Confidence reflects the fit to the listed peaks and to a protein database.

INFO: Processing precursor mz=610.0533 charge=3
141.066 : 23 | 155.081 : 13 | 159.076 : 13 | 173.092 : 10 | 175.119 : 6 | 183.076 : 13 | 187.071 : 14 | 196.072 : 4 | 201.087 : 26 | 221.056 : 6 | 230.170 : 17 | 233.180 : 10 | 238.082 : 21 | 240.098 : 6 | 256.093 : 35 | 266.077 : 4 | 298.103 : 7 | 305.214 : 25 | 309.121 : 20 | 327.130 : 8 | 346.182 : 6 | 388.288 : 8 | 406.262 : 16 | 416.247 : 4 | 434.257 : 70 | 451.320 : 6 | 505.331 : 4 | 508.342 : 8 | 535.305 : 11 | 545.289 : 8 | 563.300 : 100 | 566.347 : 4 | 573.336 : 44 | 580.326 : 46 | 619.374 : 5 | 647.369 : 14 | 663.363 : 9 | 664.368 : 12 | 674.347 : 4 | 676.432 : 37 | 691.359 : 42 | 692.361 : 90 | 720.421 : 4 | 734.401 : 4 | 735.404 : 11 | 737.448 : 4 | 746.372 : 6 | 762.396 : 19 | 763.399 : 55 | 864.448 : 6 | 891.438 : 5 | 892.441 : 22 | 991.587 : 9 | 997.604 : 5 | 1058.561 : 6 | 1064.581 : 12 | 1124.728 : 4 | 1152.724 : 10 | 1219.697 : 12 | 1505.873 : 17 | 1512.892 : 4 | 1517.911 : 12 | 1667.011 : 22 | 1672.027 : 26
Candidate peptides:
1. (+304.21)-TVNTK(+304.21)PAGK(+304.21) (prob. 90%)
Chemical formula: C63[13C]21H145N15[15N]6O22
Explained intensity: 11%
Bonds covered: 7 of 8
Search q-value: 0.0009
Specificity: one end was not made by the enzyme
Identified fragments: 676.432: y4 | 305.214: tag ion | 406.262: b1 | 1152.724: b5 | 508.342: y2 | 451.320: y1 | 619.374: b3 | 505.331: b2 | 720.421: b4 | 1124.728: a5

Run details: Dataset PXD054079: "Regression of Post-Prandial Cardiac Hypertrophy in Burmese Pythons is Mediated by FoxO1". The sample analysed here came from Python bivittatus. Conditions of this sample: material: heart ventricle tissue; mixed: pooled feeding timepoints (TMT multiplex). The protease used was trypsin. Data acquired on Q Exactive HF-X. The peak lists were processed by MaxQuant, which moves fragments of known charge to their 1+ m/z.